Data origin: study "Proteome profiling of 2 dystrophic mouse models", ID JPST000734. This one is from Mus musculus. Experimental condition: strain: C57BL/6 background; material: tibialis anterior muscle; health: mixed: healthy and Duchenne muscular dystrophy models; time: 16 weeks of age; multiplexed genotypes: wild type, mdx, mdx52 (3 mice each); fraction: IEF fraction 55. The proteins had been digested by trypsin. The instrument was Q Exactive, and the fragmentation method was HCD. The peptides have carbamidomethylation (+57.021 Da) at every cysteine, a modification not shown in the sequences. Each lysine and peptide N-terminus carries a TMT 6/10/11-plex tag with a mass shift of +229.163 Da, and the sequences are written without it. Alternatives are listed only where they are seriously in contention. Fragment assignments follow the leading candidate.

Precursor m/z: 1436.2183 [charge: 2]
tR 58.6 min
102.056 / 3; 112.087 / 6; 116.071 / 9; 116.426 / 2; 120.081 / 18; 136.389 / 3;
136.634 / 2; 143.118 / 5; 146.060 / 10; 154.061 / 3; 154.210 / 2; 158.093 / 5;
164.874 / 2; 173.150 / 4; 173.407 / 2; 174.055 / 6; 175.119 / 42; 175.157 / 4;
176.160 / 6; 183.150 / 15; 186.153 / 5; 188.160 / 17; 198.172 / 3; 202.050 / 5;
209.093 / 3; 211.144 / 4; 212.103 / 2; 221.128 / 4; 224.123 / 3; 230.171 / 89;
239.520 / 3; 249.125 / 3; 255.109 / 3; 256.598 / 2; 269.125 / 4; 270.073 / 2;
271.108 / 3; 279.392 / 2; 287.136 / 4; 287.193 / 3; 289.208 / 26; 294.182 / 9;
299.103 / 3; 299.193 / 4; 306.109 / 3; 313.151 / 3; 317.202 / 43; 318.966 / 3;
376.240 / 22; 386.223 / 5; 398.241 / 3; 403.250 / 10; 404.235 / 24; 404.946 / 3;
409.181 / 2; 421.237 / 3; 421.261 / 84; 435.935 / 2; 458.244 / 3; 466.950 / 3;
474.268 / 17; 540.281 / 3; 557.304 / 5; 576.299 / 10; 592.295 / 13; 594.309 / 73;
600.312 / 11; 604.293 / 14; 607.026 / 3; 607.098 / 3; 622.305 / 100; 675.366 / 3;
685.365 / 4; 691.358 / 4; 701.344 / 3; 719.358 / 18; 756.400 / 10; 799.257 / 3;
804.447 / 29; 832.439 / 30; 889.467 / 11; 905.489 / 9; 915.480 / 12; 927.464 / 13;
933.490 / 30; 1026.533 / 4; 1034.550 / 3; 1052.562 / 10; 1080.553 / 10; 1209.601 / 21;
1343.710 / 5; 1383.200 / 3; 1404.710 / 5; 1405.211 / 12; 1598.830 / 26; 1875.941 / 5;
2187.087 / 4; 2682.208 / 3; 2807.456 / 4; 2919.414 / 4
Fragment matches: imm. E 102.056, imm. R-NH3 112.087, imm. F 120.081, y1-NH3 158.093, y1 175.119, internal PL-CO 183.150, internal PL 211.144, internal TF-CO 221.128, cleaved tag 230.171, internal TF 249.125, y2-NH3 287.136, a1 289.208, internal SW(diox) 306.109, internal PSAG 313.151, b1 317.202, a2 376.240, b2-H2O 386.223, b2 404.235, y4 474.268, y5-CH4SO 557.304, a3 594.309, b3-H2O 604.293, b3 622.305, y7-CH4SO 685.365, a4 691.358, b4-H2O 701.344, b4 719.358, y8-CH4SO 756.400, a5 804.447, b5 832.439, a6 905.489, b6-H2O 915.480, y10-CH4SO 927.464, b6 933.490, y11-CH4SO 1026.533, a7 1052.562, b7 1080.553, b8 1209.601, y14-CH4SO 1343.710, y17-CH4SO 1598.830
Interpretation: SSW(diox)PLTFEPSAGIFVGNAGAM(ox)GLER
Reliability: speculative
Measured neutral mass: 2870.422 Da